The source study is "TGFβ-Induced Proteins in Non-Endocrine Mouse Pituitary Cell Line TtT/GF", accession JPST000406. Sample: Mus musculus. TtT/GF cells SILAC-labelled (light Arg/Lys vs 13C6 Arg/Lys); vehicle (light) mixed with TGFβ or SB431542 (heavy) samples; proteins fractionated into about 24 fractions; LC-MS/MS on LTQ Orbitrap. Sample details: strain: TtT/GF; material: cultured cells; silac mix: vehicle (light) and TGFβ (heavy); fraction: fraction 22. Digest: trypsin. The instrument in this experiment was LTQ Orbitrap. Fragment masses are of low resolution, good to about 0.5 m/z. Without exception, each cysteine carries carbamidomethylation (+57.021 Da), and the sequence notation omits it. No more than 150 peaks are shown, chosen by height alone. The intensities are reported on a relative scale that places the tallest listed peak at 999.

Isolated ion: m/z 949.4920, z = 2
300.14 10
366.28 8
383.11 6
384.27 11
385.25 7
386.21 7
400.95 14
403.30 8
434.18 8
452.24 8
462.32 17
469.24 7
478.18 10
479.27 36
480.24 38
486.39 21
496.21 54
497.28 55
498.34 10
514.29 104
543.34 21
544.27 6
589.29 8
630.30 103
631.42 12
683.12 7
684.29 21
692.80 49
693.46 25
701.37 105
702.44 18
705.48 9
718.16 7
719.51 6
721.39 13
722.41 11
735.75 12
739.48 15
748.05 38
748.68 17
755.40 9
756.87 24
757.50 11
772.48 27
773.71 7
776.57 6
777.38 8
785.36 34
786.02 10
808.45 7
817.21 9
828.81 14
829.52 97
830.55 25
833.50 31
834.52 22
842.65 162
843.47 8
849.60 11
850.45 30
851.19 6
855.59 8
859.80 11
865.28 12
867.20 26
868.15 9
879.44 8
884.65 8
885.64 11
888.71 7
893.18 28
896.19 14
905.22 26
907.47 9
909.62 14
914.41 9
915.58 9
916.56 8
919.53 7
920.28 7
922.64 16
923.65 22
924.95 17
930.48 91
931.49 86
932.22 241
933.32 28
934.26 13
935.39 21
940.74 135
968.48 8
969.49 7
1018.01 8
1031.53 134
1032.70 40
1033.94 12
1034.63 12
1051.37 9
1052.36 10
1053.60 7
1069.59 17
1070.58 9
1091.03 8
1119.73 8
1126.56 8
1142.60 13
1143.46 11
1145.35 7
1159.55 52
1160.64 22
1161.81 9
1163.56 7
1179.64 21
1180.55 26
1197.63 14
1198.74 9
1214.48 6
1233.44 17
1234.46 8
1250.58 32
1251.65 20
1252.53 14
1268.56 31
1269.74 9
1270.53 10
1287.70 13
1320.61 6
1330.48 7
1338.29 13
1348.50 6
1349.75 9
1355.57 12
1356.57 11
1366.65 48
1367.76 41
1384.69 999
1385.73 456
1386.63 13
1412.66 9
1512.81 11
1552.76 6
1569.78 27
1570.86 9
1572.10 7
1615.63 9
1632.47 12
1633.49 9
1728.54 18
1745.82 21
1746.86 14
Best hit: ITNGQPQQTTGAASGGYIK[+6.0201]
Conf.: 99%
Runners-up: nothing close
Chemical formula: C74[13C]6H130N24O29
Cleavages seen: 13 of 18
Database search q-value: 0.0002
Protein match: Synaptosomal-associated protein 23 (Snap23, O09044)
Residues: 122-140
Taxon: Mus musculus
Residues whose order the peaks leave open: I1-T2, P6-Q7, G15-I18
Peak assignments:
1384.69 → y14
1385.73 → y14+i
842.65 → y17²⁺
940.74 → precursor-H2O²⁺
1031.53 → y11
701.37 → y7
514.29 → b5
630.30 → y6
829.52 → y9
930.48 → y10
497.28 → b5-NH3
496.21 → b5-H2O
1159.55 → y12
692.80 → y14²⁺
1366.65 → y14-H2O
1032.70 → y11+i
748.05 → y15-H2O²⁺
785.36 → y16²⁺
1250.58 → b13-H2O
833.50 → y17-H2O²⁺
1268.56 → b13
850.45 → b8-NH3
772.48 → y8
1569.78 → y16
1180.55 → b12-NH3
830.55 → y9+i
756.87 → y15²⁺
1160.64 → y12+i
543.34 → y5
1179.64 → b12-H2O
1745.82 → b18
702.44 → y7+i
1746.86 → b18+i
631.42 → y6+i
498.34 → b5-NH3+i
1570.86 → y16+i
1269.74 → b13+i
544.27 → y5+i